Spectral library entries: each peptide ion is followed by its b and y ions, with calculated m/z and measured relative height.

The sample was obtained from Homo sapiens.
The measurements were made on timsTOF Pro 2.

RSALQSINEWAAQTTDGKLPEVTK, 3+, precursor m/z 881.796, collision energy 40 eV
436.266	93	y8++
544.303	62	y10++
556.320	22	b5
573.324	100	y5
593.304	77	b10++
628.823	80	b11++
686.408	51	y6
728.371	48	b13++
822.933	81	y15++
871.525	44	y8
944.476	39	y17++
986.552	34	y9
999.522	55	b9
1036.032	53	b19++

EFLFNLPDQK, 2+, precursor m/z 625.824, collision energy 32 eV
390.198	53	y3
390.202	100	b3
651.314	42	b5
861.446	52	y7
861.451	55	b7
974.531	41	y8

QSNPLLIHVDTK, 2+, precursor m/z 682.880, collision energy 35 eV
248.160	90	y2
330.141	61	b3
363.187	80	y3
427.194	81	b4
599.315	47	y5
653.362	60	b6
712.399	43	y6
825.483	100	y7
903.505	89	b8
938.567	44	y8
1002.573	52	b9
1035.620	24	y9
1149.663	45	y10
1236.695	72	y11

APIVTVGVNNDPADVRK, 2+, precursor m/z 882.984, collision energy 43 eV
381.250	59	b4
402.282	45	y3
482.297	66	b5
581.366	70	b6
638.387	53	b7
685.399	61	y6
1028.512	100	y9
1080.568	62	b11
1184.602	30	y11
1283.670	74	y12
1384.718	39	y13

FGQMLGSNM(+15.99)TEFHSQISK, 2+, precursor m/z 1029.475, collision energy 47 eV
464.196	52	b4
475.287	53	y4
577.280	47	b5
634.302	41	b6
846.447	80	y7
975.489	19	y8
1076.537	39	y9
1359.571	24	b12
1424.647	83	y12
1481.669	43	y13
1496.630	100	b13

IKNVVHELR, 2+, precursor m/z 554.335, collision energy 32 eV
554.305	22	y4
653.373	100	y5
691.425	36	b6
752.441	34	y6
866.484	37	y7
933.552	46	b8

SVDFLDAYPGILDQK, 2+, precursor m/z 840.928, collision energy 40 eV
275.171	29	y2
302.135	33	b3
390.198	9	y3
449.203	40	b4
503.282	30	y4
562.287	18	b5
673.388	19	y6
677.314	28	b6
748.351	27	b7
770.441	100	y7
911.415	16	b8
933.504	54	y8
1004.541	22	y9
1119.568	12	y10
1178.573	15	b11
1232.652	34	y11
1379.721	18	y12
1494.747	20	y13

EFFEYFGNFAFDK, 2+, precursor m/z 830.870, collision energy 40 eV
262.140	18	y2
277.118	44	b2
409.208	43	y3
424.187	39	b3
480.245	59	y4
553.229	33	b4
627.314	32	y5
716.293	38	b5
741.357	73	y6
798.378	49	y7
863.361	32	b6
945.446	100	y8
1108.510	97	y9
1181.494	9	b9
1237.552	31	y10
1252.531	18	b10
1384.621	43	y11

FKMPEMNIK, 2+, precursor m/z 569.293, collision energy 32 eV
260.197	39	y2
276.171	54	b2
374.240	33	y3
407.211	46	b3
505.280	23	y4
633.307	25	b5
731.376	100	y6
862.416	64	y7
878.390	71	b7
990.511	3	y8
991.474	8	b8

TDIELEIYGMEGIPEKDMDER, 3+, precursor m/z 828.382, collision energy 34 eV
459.209	81	b4
510.227	86	y8++
572.293	27	b5
701.335	64	b6
753.832	65	y13++
814.419	36	b7
835.363	76	y14++
891.906	55	y15++
956.427	78	y16++
1012.969	76	y17++
1077.490	100	y18++
1191.546	47	y20++
1318.594	49	y11

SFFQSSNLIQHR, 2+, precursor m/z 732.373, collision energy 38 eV
235.108	100	b2
382.176	51	b3
440.236	37	y3
510.235	61	b4
553.320	67	y4
597.267	38	b5
666.405	58	y5
780.448	50	y6
867.480	50	y7
911.426	24	b8
954.512	76	y8
1082.570	38	y9
1229.639	85	y10